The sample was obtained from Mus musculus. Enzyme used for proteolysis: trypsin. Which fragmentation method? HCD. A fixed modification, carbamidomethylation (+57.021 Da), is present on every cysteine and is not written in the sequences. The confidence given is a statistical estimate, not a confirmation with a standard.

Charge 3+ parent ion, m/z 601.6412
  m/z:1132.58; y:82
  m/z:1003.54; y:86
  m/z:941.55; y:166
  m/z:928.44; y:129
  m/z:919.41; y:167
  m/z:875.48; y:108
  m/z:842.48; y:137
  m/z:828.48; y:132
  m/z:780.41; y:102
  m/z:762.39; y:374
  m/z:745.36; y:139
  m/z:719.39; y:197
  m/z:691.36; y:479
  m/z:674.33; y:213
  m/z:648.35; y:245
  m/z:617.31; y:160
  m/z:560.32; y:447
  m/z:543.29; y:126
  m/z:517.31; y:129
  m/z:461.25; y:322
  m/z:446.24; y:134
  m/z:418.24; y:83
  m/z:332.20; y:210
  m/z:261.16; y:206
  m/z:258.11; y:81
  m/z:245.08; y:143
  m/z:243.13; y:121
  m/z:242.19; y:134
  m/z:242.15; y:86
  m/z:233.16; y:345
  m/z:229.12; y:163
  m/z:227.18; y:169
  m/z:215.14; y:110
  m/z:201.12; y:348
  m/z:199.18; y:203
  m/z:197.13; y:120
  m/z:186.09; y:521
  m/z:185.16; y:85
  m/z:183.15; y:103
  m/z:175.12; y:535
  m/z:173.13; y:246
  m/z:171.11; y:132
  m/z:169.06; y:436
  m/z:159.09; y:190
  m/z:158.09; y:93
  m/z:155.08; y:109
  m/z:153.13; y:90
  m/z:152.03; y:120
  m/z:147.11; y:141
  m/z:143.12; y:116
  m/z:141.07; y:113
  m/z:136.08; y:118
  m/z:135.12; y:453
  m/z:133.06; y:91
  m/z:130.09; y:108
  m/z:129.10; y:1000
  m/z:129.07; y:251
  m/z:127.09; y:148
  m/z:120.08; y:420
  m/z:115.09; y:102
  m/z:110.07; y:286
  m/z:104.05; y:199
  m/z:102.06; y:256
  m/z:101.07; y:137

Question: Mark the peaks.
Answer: y1 = 175.12 | y2 = 332.20 | y3 = 461.25 | y4 = 560.32 | y5 = 691.36 | y6 = 762.39 | y7 = 875.48 | y8 = 1003.54 | y9 = 1132.58 | b2 = 186.09 | b8 = 928.44 | y4-NH3 = 543.29 | y5-NH3 = 674.33 | y6-NH3 = 745.36 | b2-NH3 = 169.06 | a2 = 158.09 | imm. Q = 101.07 | imm. E = 102.06 | imm. M = 104.05

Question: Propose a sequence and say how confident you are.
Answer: GQEDLKEQLAMVER[Deamidated]R (90%)

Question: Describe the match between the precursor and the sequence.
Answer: Theory gives m/z 601.6404; the error is then +1.4 ppm.

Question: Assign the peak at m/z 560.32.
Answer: m/z 560.32 is y4: the last 4 residues (VERR), charge 1+.